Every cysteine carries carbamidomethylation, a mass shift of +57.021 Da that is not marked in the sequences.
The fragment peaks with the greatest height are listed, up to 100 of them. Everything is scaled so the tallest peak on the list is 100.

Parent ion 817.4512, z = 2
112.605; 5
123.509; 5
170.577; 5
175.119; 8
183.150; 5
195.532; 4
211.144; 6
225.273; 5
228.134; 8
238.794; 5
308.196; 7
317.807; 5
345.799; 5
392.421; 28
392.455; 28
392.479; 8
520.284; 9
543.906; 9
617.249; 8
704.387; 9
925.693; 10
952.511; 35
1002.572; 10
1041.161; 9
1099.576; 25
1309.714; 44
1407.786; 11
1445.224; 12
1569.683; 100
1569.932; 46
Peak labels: 175.119 (y1); 952.511 (y8); 1099.576 (y9); 1309.714 (y11); 228.134 (b2); 308.196 (internal-PPL)
Leading candidate: INPPLFSLETSFLR (confidence 0.90)
PTMs: none; Chemical formula: C77H120N18O21; Theoretical neutral mass: 1632.8875 Da; Mass error: +0.2 ppm; Protein match: AP-2 complex subunit alpha (A0A3Q0KHN0); Order taken from the database: I1-N2, P4-L5, S7-L13

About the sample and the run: The sample was prepared from Schistosoma mansoni. Digestion protease: trypsin. Instrument: Q Exactive HF.